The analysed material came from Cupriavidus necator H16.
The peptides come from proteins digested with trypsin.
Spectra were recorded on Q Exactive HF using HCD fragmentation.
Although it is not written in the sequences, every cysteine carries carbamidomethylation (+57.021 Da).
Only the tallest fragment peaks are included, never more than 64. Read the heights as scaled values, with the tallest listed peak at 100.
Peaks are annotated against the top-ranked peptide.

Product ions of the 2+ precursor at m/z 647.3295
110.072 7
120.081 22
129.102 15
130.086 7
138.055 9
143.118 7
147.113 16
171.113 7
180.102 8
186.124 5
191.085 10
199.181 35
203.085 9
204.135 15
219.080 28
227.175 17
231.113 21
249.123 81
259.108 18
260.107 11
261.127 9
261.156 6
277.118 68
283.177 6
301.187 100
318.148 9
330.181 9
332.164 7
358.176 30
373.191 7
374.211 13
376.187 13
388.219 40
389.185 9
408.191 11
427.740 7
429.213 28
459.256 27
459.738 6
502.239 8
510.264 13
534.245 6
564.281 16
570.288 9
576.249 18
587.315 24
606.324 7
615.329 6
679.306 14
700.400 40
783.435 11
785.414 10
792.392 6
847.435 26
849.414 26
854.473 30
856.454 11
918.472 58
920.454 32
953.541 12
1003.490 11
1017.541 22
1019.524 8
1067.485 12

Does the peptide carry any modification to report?
Yes, the peptide is modified: oxidation on M5.

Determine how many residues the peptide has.
12 residues.

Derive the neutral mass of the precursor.
Applying (m/z − 1.00728) × 2 yields 1292.644 Da.

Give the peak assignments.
[(147.113, "y1"), (204.135, "y2"), (301.187, "y3"), (388.219, "y4"), (459.256, "y5"), (587.315, "y6"), (700.400, "y7"), (847.435, "y8"), (918.472, "y9"), (459.738, "y9^2+"), (1017.541, "y10"), (277.118, "b2"), (376.187, "b3"), (129.102, "y1-18"), (130.086, "y1-17"), (186.124, "y2-18"), (283.177, "y3-18"), (570.288, "y6-17"), (783.435, "y8-64"), (854.473, "y9-64"), (427.740, "y9-64^2+"), (953.541, "y10-64"), (259.108, "b2-18"), (358.176, "b3-18"), (429.213, "b4-18"), (576.249, "b5-18"), (249.123, "a2"), (615.329, "p-64^2+"), (143.118, "VA-28 internal"), (171.113, "VA internal"), (191.085, "AM[Oxidation]-28 internal"), (219.080, "AM[Oxidation] internal"), (261.127, "M[Oxidation]L internal"), (318.148, "VAM[Oxidation] internal"), (332.164, "AM[Oxidation]L internal"), (389.185, "M[Oxidation]LQ internal"), (120.081, "immonium F")]

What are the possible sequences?
EFVAM[Oxidation]LQASPGK
Confidence: 0.99

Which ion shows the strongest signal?
It is y3 at m/z 301.187: the last 3 residues (PGK), charge 1+.

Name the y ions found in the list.
y1, y2, y3, y4, y5, y6, y7, y8, y9 and y10.